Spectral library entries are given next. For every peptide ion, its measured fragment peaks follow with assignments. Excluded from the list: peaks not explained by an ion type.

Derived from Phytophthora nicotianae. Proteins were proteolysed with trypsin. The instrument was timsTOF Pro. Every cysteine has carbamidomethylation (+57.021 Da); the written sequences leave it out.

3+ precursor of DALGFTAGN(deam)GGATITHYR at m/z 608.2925
338.185 / 462 y2
357.177 / 881 b4
475.238 / 813 y3
504.247 / 1482 b5
545.772 / 705 y10^2
576.285 / 1786 y4
602.295 / 632 prec-H2O^3
790.426 / 1537 y6
810.398 / 429 y16-NH3^2
861.457 / 652 y7
901.455 / 457 y8-NH3
918.478 / 764 y8
975.502 / 1282 y9
1147.551 / 6533 y11
1218.599 / 9052 y12
1301.618 / 1684 y13-H2O
1319.634 / 9711 y13
1448.701 / 586 y14-H2O
1505.737 / 1787 y15-H2O
1523.723 / 9999 y15
1636.787 / 3022 y16
ID confidence: 0.99

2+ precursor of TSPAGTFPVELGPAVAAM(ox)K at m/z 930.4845
365.184 / 103 y3
414.198 / 121 b5
436.221 / 169 y4
497.236 / 139 b6-H2O
515.246 / 182 b6
599.828 / 282 y12^2
634.320 / 182 a7
644.306 / 1072 b7-H2O
662.317 / 1327 b7
760.407 / 757 y8
827.436 / 111 y17-H2O^2
858.436 / 236 b9
873.479 / 185 y9
921.488 / 171 prec-H2O^2
987.480 / 126 b10
1002.536 / 114 y10
1100.569 / 318 b11
1134.652 / 161 y12-CH4SO
1198.659 / 1606 y12
1345.741 / 756 y13
1654.865 / 157 y17-NH3
1671.883 / 3935 y17
1859.966 / 9999 prec
ID confidence: 0.99